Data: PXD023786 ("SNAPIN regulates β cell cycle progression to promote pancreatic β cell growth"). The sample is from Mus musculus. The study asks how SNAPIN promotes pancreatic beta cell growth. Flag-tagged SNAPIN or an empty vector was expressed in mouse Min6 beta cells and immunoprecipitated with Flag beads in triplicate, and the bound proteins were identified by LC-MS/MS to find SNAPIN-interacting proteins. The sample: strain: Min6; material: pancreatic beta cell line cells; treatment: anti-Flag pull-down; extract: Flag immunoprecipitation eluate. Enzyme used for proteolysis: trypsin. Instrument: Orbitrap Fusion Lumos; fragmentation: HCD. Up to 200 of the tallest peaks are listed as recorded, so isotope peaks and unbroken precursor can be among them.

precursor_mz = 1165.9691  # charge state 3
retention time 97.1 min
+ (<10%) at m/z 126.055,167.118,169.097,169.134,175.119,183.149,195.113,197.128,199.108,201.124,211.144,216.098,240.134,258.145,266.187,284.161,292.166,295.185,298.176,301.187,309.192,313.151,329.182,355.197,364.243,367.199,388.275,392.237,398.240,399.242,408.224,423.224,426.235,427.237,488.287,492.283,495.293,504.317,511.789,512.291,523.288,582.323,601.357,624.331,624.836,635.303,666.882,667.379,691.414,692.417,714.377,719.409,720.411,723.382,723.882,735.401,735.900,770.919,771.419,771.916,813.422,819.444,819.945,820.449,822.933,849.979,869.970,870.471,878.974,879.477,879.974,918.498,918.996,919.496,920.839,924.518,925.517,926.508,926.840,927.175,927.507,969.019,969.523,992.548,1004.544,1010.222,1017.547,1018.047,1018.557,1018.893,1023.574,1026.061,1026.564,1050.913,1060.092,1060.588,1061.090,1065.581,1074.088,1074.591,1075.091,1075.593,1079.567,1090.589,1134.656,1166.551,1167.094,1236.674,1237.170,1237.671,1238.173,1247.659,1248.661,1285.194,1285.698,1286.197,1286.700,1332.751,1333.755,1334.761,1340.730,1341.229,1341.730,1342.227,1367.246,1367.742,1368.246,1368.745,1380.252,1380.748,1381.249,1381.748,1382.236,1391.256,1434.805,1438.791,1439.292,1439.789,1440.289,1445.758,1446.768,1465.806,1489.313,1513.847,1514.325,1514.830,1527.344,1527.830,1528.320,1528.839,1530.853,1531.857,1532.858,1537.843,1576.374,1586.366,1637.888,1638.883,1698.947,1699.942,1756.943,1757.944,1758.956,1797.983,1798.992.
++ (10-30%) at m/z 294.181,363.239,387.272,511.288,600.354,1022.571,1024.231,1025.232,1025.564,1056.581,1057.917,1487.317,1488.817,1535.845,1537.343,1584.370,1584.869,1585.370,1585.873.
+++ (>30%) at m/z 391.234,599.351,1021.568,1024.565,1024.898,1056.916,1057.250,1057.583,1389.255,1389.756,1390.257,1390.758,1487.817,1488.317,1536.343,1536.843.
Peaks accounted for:
internal PP-CO 167.118
internal AP 169.097
internal PV-CO 169.134
y1 175.119
internal IP-CO 183.149
internal PP 195.113
internal PV 197.128
internal TP 199.108
b2 201.124
internal IP 211.144
internal SGA 216.098
b3-H2O 240.134
b3 258.145
internal PPP 292.166
internal PPV 294.181
internal PPV iso1 295.185
a4 301.187
internal SGAP 313.151
b4 329.182
internal PASV 355.197
internal TPAP 367.199
y3 387.272
y3 iso1 388.275
internal PPPV 391.234
internal PPPV iso1 392.237
a5 398.240
a5 iso1 399.242
b5-H2O 408.224
internal PPID 423.224
b5 426.235
b5 iso1 427.237
internal PPPVP 488.287
a6 495.293
y9++ 511.288
y9++ iso1 511.789
y9++ iso2 512.291
b6 523.288
y5-NH3 582.323
y5 599.351
y5 iso1 600.354
y5 iso2 601.357
internal PPIDPD 635.303
y12++ 666.882
y12++ iso1 667.379
a8 691.414
a8 iso1 692.417
y6 714.377
b8 719.409
b8 iso1 720.411
y16++ 849.979
y8 924.518
y8 iso1 925.517
y9-NH3 1004.544
y9 1021.568
y9 iso1 1022.571
y9 iso2 1023.574
y10 1134.656
y12 1332.751
y12 iso1 1333.755
y12 iso2 1334.761
y25++ 1340.730
y25++ iso1 1341.229
y25++ iso2 1341.730
y25++ iso3 1342.227
y26-H2O++ 1380.252
y26-H2O++ iso1 1380.748
y26-H2O++ iso2 1381.249
y26-H2O++ iso3 1381.748
y26++ 1389.255
y26++ iso1 1389.756
y26++ iso2 1390.257
y26++ iso3 1390.758
y27++ 1438.791
y27++ iso1 1439.292
y27++ iso2 1439.789
y27++ iso3 1440.289
y28++ 1487.317
y28++ iso1 1487.817
y28++ iso2 1488.317
y28++ iso3 1488.817
y14 1530.853
y14 iso1 1531.857
y14 iso2 1532.858
y29++ 1535.845
y29++ iso1 1536.343
y29++ iso2 1536.843
y29++ iso3 1537.343
y30++ 1584.370
y30++ iso1 1584.869
y30++ iso2 1585.370
y30++ iso3 1585.873
y16 1698.947
y16 iso1 1699.942
b18 1797.983
b18 iso1 1798.992
What it could be:
  LSGAPPPVPPASVRPC[Carbamidomethyl]LTPAPTPTIPPIDPDVLR, probability 99%
Mods: carbamidomethylation on C16; Calculated monoisotopic mass: 3494.8959 Da; Precursor error: -3.0 ppm; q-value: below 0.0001; Protein match: BLOC-1-related complex subunit 6 (Borcs6, Q9D6W8); Residues: 232-265; Measured neutral mass: 3494.885 Da; Order not shown by the fragments: L1-S2, P10-T18, P19-A20, P21-T22, P23-T24, P27-I28, P30-D31, V32-L33